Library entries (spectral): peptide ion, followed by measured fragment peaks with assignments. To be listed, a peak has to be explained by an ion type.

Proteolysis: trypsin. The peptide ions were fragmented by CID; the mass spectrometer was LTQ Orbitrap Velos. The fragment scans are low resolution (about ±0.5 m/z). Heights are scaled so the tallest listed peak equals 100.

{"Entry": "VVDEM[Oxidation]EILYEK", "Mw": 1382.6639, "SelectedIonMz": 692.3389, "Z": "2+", "peaks": [[276.08, 6, "y2"], [314.14, 8, "b3"], [439.22, 48, "y3"], [440.21, 6, "y3 isotope"], [552.41, 30, "y4"], [553.40, 9, "y4 isotope"], [590.27, 5, "b5"], [593.40, 32, "y9++"], [642.75, 10, "y10++"], [647.30, 4, "y5-H2O"], [648.37, 5, "y5-NH3"], [719.23, 5, "b6"], [794.32, 11, "y6"], [795.45, 4, "y6 isotope"], [814.45, 6, "b7-H2O"], [832.39, 13, "b7"], [833.46, 4, "b7 isotope"], [941.43, 24, "y7"], [942.52, 9, "y7 isotope"], [945.43, 46, "b8"], [946.54, 14, "b8 isotope"], [1070.56, 17, "y8"], [1071.62, 7, "y8 isotope"], [1080.59, 4, "a9"], [1108.67, 15, "b9"], [1109.69, 7, "b9 isotope"], [1185.59, 100, "y9"], [1186.54, 46, "y9 isotope"], [1237.53, 11, "b10"], [1238.53, 9, "b10 isotope"]]}
Confidence in the match: 0.99

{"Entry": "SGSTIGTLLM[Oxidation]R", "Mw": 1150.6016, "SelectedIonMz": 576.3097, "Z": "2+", "peaks": [[322.20, 5, "y2"], [333.19, 5, "b4"], [410.18, 13, "y7++"], [428.21, 33, "b5-H2O"], [429.20, 4, "b5-H2O isotope"], [435.30, 12, "y3"], [446.23, 17, "b5"], [447.11, 4, "b5 isotope"], [530.34, 3, "y4-H2O"], [548.31, 15, "y4"], [567.35, 93, "prec-H2O++"], [586.28, 4, "b7-H2O"], [604.39, 3, "b7"], [631.40, 3, "y5-H2O"], [649.46, 18, "y5"], [650.36, 5, "y5 isotope"], [688.48, 9, "y6-H2O"], [699.34, 8, "b8-H2O"], [700.49, 3, "b8-H2O isotope"], [706.39, 100, "y6"], [707.39, 35, "y6 isotope"], [819.58, 13, "y7"], [820.42, 4, "y7 isotope"], [959.55, 3, "b10-H2O"]]}
Confidence in the match: 0.99